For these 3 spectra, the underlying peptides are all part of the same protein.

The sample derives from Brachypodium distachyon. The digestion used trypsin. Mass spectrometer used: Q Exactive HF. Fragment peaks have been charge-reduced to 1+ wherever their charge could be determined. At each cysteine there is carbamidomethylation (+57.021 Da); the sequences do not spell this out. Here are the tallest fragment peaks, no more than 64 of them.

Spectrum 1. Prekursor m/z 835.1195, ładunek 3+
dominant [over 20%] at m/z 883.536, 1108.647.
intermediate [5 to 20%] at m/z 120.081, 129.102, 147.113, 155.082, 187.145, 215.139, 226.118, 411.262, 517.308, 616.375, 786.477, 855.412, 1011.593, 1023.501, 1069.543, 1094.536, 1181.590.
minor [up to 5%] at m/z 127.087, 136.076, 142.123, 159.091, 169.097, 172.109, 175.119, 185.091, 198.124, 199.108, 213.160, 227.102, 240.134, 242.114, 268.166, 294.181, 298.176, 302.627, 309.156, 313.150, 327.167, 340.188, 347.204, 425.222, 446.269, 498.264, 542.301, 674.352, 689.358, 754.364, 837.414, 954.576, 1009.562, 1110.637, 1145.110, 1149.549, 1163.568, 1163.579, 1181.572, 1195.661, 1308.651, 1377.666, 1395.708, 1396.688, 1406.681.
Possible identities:
- ITPPGFHAFTPAASPGAPGIVAVATR, confident
Fragment annotation: 120.081 is imm(F), 127.087 is PG-CO internal, 155.082 is PG internal, 169.097 is PA internal, 175.119 is y1, 185.091 is SP internal, 187.145 is a2, 199.108 is TP internal, 213.160 is IV internal, 215.139 is b2, 226.118 is PGA internal, 240.134 is PAA internal, 242.114 is SPG internal, 268.166 is PGI internal, 294.181 is b3-H2O, 313.150 is ASPG internal, 327.167 is PAAS internal, 347.204 is y3, 446.269 is y4, 517.308 is y5, 616.375 is y6, 689.358 is b14-H2O^2, 786.477 is y8, 883.536 is y9, 954.576 is y10, 1011.593 is y11, 1069.543 is b10, 1108.647 is y12, 1145.110 is y24^2, 1195.661 is y13, 1308.651 is b13, 1395.708 is b14

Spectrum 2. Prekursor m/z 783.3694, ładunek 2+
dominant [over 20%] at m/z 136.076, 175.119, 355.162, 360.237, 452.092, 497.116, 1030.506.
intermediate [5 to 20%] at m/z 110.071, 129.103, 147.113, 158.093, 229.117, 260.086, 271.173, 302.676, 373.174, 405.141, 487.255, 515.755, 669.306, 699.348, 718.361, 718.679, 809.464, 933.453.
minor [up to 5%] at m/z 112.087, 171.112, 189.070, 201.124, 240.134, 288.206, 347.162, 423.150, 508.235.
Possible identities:
- IDGSYPSFSHDGKR, confident
Fragment annotation: 110.071 is imm(H), 112.087 is imm(R-NH3), 136.076 is imm(Y), 158.093 is y1-NH3, 175.119 is y1, 201.124 is a2, 229.117 is b2, 260.086 is DGS internal, 355.162 is b4-H2O, 360.237 is y3, 373.174 is b4, 423.150 is DGSY internal, 515.755 is y9^2, 669.306 is y12^2, 699.348 is y6, 933.453 is y8, 1030.506 is y9

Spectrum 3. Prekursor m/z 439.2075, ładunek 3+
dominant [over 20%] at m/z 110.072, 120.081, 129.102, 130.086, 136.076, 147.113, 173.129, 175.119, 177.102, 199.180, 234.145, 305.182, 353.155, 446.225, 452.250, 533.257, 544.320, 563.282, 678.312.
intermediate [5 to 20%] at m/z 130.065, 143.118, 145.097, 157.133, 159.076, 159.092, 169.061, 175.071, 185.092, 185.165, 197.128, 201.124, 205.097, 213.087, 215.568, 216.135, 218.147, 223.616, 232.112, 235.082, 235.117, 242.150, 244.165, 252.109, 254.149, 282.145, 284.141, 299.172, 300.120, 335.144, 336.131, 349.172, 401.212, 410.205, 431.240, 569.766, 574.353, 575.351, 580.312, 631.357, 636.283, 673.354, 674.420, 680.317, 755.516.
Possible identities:
- TNHPWFSPDSK, confident
Fragment annotation: 110.072 is imm(H), 120.081 is imm(F), 129.102 is y1-H2O, 130.086 is y1-NH3, 147.113 is y1, 159.092 is imm(W), 216.135 is y2-H2O, 223.616 is y4^2, 234.145 is y2, 300.120 is SPD internal, 335.144 is b3-H2O, 336.131 is b3-NH3, 349.172 is y3, 353.155 is b3, 446.225 is y4, 533.257 is y5, 636.283 is b5

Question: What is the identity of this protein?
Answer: Dipeptidylpeptidase IV N-terminal domain-containing protein (BRADI_1g02270v3, A0A0Q3GP71).

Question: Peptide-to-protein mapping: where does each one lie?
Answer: ITPPGFHAFTPAASPGAPGIVAVATR (334-359), IDGSYPSFSHDGKR (440-453), TNHPWFSPDSK (633-643).

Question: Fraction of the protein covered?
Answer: Residue count: 51 covered of 745 total (7%).